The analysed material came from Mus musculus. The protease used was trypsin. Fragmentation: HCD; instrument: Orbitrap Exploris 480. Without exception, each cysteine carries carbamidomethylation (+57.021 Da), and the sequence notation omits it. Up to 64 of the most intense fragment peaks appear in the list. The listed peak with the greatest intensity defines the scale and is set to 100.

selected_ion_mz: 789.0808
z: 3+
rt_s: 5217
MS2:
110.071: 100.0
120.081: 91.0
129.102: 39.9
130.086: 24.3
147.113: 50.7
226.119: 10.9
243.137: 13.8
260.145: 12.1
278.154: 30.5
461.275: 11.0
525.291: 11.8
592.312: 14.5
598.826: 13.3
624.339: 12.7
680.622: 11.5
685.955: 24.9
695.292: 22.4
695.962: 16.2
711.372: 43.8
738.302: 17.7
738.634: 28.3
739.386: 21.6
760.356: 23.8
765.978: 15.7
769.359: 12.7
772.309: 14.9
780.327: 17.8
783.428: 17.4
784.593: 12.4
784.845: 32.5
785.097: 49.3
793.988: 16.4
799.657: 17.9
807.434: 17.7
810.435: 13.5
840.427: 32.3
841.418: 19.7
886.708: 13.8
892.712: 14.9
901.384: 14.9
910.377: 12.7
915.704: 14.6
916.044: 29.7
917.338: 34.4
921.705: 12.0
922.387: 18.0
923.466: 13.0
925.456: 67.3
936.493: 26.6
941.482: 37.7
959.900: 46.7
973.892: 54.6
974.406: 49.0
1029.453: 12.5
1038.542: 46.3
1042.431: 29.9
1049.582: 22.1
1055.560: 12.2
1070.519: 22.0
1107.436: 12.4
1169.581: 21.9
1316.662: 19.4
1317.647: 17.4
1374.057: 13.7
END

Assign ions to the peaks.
{"147.113": "y1", "461.275": "y4", "624.339": "y5", "711.372": "y6", "810.435": "y7", "925.456": "y8", "1038.542": "y9", "1169.581": "y10", "1316.662": "y11", "936.493": "b9", "1049.582": "b10", "525.291": "b10 2+", "598.826": "b11 2+", "129.102": "y1-H2O", "130.086": "y1-NH3", "226.119": "b2-NH3", "120.081": "immonium F"}

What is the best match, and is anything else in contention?
NKPPSPPAFIFMIDVSYSNIK [99%]

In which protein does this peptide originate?
SEC24 homolog D, COPII coat complex component (Sec24d, Q6NXL1), residues 434 to 454.